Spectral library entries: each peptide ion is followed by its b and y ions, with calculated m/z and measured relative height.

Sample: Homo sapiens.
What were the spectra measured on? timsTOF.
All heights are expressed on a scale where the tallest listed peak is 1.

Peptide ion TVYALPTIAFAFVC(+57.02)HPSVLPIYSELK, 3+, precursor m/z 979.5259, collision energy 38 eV
#1 364.187 , 1.00 [b3]
#2 435.224 , 0.78 [b4]
#3 548.308 , 0.44 [b5]
#4 746.408 , 0.67 [b7]
#5 821.437 , 0.35 [y14++]
#6 859.492 , 0.18 [b8]
#7 930.529 , 0.32 [b9]
#8 1004.024 , 0.43 [y17++]
#9 1039.543 , 0.42 [y18++]
#10 1077.598 , 0.25 [b10]
#11 1148.635 , 0.23 [b11]
#12 1195.135 , 0.25 [y21++]
#13 1251.677 , 0.22 [y22++]
#14 1274.669 , 0.29 [b23++]
#15 1287.195 , 0.41 [y23++]
#16 1368.727 , 0.33 [y24++]

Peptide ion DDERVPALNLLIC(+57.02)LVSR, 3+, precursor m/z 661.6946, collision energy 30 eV
#1 361.219 , 0.36 [y3]
#2 374.213 , 1.00 [y6++]
#3 430.755 , 0.36 [y7++]
#4 448.727 , 0.49 [b8++]
#5 474.303 , 0.18 [y4]
#6 505.749 , 0.83 [b9++]
#7 562.291 , 0.69 [b10++]
#8 615.273 , 0.51 [b5]
#9 618.833 , 0.48 [b11++]
#10 634.334 , 0.34 [y5]
#11 675.375 , 0.44 [b12++]
#12 747.418 , 0.56 [y6]
#13 755.390 , 0.40 [b13++]
#14 783.363 , 0.73 [b7]
#15 860.502 , 0.35 [y7]
#16 896.447 , 0.32 [b8]
#17 973.586 , 0.34 [y8]
#18 1010.490 , 0.19 [b9]
#19 1087.629 , 0.44 [y9]
#20 1123.574 , 0.56 [b10]
#21 1236.658 , 0.21 [b11]

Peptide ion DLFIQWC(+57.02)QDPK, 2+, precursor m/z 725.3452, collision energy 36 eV
#1 229.118 , 0.49 [b2]
#2 244.166 , 0.66 [y2]
#3 359.193 , 0.19 [y3]
#4 376.187 , 0.73 [b3]
#5 487.251 , 0.16 [y4]
#6 489.271 , 0.53 [b4]
#7 617.329 , 0.20 [b5]
#8 647.282 , 1.00 [y5]
#9 803.409 , 0.16 [b6]
#10 833.361 , 0.79 [y6]
#11 961.420 , 0.66 [y7]
#12 963.439 , 0.15 [b7]
#13 1074.504 , 0.37 [y8]
#14 1091.498 , 0.35 [b8]
#15 1206.525 , 0.15 [b9]
#16 1221.572 , 0.37 [y9]

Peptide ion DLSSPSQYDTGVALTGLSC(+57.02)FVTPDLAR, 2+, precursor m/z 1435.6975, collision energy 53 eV
#1 359.240 , 0.79 [y3]
#2 571.320 , 0.70 [y5]
#3 672.367 , 1.00 [y6]
#4 771.436 , 0.70 [y7]
#5 878.389 , 0.98 [b8]
#6 918.504 , 0.24 [y8]
#7 993.416 , 0.40 [b9]
#8 1094.464 , 0.30 [b10]
#9 1165.567 , 0.30 [y10]
#10 1250.554 , 0.33 [b12]
#11 1434.675 , 0.39 [b14]
#12 1436.720 , 0.45 [y13]
#13 1620.841 , 0.54 [y15]

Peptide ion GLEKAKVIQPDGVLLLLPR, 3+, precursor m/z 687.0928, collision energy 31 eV
#1 484.300 , 0.38 [b9++]
#2 498.316 , 0.51 [y9++]
#3 532.827 , 0.73 [b10++]
#4 546.842 , 1.00 [y10++]
#5 590.340 , 0.68 [b11++]
#6 726.451 , 0.87 [b7]
#7 967.594 , 0.80 [b9]
#8 995.625 , 0.47 [y9]
#9 1092.678 , 0.49 [y10]
#10 1179.673 , 0.24 [b11]

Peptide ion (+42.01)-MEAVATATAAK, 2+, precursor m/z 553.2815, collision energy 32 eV
#1 289.187 , 0.58 [y3]
#2 303.101 , 0.43 [b2]
#3 374.138 , 0.43 [b3]
#4 390.235 , 0.76 [y4]
#5 461.272 , 0.22 [y5]
#6 473.206 , 0.43 [b4]
#7 544.244 , 0.56 [b5]
#8 562.320 , 0.26 [y6]
#9 633.357 , 0.62 [y7]
#10 732.425 , 1.00 [y8]
#11 803.462 , 0.98 [y9]
#12 932.505 , 0.19 [y10]
#13 959.450 , 0.16 [b10]

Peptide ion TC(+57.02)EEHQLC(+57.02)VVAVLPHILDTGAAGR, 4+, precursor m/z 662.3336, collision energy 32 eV
#1 232.140 , 0.15 [y2]
#2 262.086 , 0.18 [b2]
#3 374.215 , 0.08 [y4]
#4 393.148 , 0.09 [b6++]
#5 431.236 , 0.11 [y5]
#6 449.690 , 0.15 [b7++]
#7 505.773 , 0.25 [y10++]
#8 520.171 , 0.05 [b4]
#9 529.705 , 0.51 [b8++]
#10 532.284 , 0.23 [y6]
#11 554.299 , 0.89 [y11++]
#12 579.239 , 0.26 [b9++]
#13 610.841 , 0.39 [y12++]
#14 628.774 , 0.20 [b10++]
#15 647.311 , 0.33 [y7]
#16 657.230 , 0.06 [b5]
#17 660.375 , 0.21 [y13++]
#18 664.292 , 0.12 [b11++]
#19 695.894 , 1.00 [y14++]
#20 713.826 , 0.08 [b12++]
#21 745.428 , 0.53 [y15++]
#22 760.395 , 0.40 [y8]
#23 785.288 , 0.28 [b6]
#24 794.962 , 0.21 [y16++]
#25 873.479 , 0.25 [y9]
#26 874.977 , 0.18 [y17++]
#27 887.424 , 0.09 [b15++]
#28 898.372 , 0.13 [b7]
#29 931.519 , 0.12 [y18++]
#30 995.549 , 0.05 [y19++]
#31 1010.538 , 0.11 [y10]
#32 1058.403 , 0.10 [b8]
#33 1107.591 , 0.43 [y11]
#34 1108.546 , 0.10 [b19++]
#35 1137.056 , 0.06 [b20++]
#36 1157.471 , 0.15 [b9]
#37 1220.675 , 0.11 [y12]
#38 1256.540 , 0.10 [b10]
#39 1319.743 , 0.05 [y13]
#40 1327.577 , 0.07 [b11]
#41 1390.780 , 0.04 [y14]
#42 1539.729 , 0.07 [b13]

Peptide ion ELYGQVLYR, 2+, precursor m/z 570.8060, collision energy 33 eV
#1 338.182 , 0.21 [y2]
#2 451.266 , 0.41 [y3]
#3 550.335 , 0.48 [y4]
#4 591.277 , 0.08 [b5]
#5 678.393 , 0.17 [y5]
#6 690.346 , 0.10 [b6]
#7 735.415 , 0.93 [y6]
#8 803.430 , 0.07 [b7]
#9 898.478 , 1.00 [y7]
#10 1011.562 , 0.24 [y8]